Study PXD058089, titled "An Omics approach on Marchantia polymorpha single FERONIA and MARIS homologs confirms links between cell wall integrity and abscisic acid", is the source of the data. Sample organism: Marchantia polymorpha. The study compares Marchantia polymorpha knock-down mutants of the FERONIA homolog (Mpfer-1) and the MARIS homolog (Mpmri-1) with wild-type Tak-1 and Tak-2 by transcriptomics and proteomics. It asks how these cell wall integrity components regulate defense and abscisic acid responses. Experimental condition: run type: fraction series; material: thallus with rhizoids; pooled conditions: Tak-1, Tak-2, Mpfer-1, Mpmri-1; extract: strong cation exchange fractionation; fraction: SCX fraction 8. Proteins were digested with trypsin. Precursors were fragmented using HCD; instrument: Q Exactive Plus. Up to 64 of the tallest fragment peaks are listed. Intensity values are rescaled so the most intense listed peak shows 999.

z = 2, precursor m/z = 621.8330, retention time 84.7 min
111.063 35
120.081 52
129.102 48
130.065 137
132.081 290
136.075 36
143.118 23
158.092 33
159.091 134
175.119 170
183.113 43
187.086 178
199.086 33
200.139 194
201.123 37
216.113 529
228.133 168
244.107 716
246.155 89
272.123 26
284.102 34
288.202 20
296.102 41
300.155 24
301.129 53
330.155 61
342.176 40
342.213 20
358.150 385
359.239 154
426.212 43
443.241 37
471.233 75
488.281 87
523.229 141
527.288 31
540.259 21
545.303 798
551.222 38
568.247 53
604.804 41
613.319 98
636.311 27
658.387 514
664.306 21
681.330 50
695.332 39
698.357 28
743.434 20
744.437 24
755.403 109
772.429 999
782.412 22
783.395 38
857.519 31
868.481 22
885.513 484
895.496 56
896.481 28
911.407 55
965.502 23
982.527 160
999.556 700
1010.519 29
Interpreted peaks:
175.119  y1 +R
246.155  y2 +A
359.239  y3 +L
488.281  y4 +E
545.303  y5 +G
658.387  y6 +L
772.429  y7 +N
885.513  y8 +L
999.556  y9 +N
244.107  b2 +GW
358.150  b3 +N
471.233  b4 +L
698.357  b6 +NL
158.092  y1-NH3
342.213  y3-NH3
527.288  y5-H2O
755.403  y7-NH3
868.481  y8-NH3
982.527  y9-NH3
568.247  b5-NH3
681.330  b6-NH3
216.113  a2
330.155  a3
443.241  a4
613.319  p-NH3 2+
200.139  int. NL-CO
228.133  int. NL
300.155  int. LGE
301.129  int. WN
342.176  int. NLN
159.091  immonium W
Best hit: GWNLNLGELAR
Chance of being right: 99%
Mods: none
Elemental formula: C55H87N17O16
Monoisotopic mass: 1241.6517 Da
Precursor error: -0.2 ppm
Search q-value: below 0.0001
Protein: 6-phosphogluconate dehydrogenase, decarboxylating (Mp_6g16320, A0AAF6BSN3)
Protein positions: 359-369
Measured neutral mass: 1241.651 Da